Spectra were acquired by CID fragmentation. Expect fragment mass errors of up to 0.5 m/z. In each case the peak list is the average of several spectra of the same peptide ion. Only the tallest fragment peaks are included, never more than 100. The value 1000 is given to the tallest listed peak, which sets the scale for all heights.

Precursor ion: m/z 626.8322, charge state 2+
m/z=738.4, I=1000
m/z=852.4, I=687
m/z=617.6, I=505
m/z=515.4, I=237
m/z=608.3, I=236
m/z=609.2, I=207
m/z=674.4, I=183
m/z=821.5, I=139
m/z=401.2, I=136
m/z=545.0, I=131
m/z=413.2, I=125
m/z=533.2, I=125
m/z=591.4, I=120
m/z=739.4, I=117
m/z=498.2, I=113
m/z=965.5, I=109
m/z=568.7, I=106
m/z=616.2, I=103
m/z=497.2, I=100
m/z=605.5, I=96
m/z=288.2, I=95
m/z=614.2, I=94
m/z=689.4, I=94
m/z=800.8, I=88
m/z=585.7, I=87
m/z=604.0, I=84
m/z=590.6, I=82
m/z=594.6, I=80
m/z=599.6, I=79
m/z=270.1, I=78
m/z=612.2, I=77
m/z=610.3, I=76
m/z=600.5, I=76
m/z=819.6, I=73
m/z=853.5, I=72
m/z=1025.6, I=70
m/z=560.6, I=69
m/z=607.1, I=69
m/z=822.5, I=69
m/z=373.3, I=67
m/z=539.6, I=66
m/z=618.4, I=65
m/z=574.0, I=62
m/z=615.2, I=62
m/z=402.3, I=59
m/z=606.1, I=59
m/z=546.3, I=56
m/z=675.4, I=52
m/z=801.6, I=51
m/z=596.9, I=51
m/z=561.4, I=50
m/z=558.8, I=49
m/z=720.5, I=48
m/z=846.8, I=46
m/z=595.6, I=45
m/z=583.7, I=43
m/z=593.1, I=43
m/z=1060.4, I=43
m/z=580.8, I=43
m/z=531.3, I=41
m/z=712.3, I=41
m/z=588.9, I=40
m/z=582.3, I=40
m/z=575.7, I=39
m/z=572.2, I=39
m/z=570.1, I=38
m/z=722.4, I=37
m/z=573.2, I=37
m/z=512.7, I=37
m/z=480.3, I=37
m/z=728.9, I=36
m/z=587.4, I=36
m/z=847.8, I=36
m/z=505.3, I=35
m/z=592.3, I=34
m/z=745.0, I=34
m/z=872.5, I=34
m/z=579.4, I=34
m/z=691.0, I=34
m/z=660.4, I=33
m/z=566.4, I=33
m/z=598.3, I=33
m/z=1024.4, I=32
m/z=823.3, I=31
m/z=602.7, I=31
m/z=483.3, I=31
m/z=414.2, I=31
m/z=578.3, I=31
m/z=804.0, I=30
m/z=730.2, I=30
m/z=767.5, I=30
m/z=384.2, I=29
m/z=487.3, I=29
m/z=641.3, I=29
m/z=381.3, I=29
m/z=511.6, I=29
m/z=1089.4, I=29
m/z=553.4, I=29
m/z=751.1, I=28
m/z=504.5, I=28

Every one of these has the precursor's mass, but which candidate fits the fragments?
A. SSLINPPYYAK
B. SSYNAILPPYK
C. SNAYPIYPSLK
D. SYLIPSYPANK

A
Matched b and y ions by option: 13 for A, 8 for B, 4 for C and 3 for D.

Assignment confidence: 99%
Labelled peaks:
270.1,b3-H2O
288.2,b3
373.3,a4
381.3,y3
401.2,b4
497.2,b5-H2O
498.2,b5-NH3
515.4,b5
617.6,precursor-H2O²⁺
641.3,y5
738.4,y6
739.4,y6+i
852.4,y7
853.5,y7+i
872.5,b8
965.5,y8